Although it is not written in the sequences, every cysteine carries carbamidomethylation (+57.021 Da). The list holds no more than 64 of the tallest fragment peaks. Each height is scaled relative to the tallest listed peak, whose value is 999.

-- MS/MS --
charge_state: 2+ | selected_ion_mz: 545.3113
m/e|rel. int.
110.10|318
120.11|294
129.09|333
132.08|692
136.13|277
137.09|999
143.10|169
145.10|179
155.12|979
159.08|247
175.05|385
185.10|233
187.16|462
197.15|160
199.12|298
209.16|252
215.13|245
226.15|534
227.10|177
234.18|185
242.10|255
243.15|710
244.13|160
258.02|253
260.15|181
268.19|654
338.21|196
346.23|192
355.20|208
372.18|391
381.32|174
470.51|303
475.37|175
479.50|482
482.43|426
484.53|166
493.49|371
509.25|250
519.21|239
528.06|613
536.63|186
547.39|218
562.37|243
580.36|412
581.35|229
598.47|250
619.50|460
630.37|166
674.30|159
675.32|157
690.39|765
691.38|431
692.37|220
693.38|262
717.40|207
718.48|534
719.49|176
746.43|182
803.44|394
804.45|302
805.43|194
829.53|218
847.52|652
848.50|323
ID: NQEVHTLIK[Label:13C(6)15N(2)] (99%)
Molecular formula: C41[13C]6H80N12[15N]2O15 | Error: +1.0 ppm | Bonds covered: 7 of 8 | Organism: Homo sapiens | Observed mass: 1088.608 Da
Peaks accounted for:
| m/z | ion |
|---|---|
| 137.09 | y1-H2O |
| 155.12 | y1 |
| 243.15 | b2 |
| 268.19 | y2 |
| 847.52 | y7 |
| 226.15 | b2-NH3 |
| 718.48 | y6 |
| 619.50 | y5 |
| 482.43 | y4 |
| 372.18 | b3 |
| 848.50 | y7 M+1 |
| 110.10 | immonium H |
| 215.13 | a2 |
| 829.53 | y7-H2O |
| 355.20 | b3-NH3 or b6(2+) |
| 719.49 | y6 M+1 |
| 381.32 | y3 |

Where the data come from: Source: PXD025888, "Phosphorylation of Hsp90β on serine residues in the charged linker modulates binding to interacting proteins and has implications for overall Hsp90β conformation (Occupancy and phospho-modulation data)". The origin of the sample is Homo sapiens. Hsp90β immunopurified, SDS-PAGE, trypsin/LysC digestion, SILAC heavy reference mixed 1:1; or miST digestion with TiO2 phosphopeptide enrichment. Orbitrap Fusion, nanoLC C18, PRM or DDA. Instrument | Orbitrap Fusion. The fragment scans are low resolution (about ±0.5 m/z).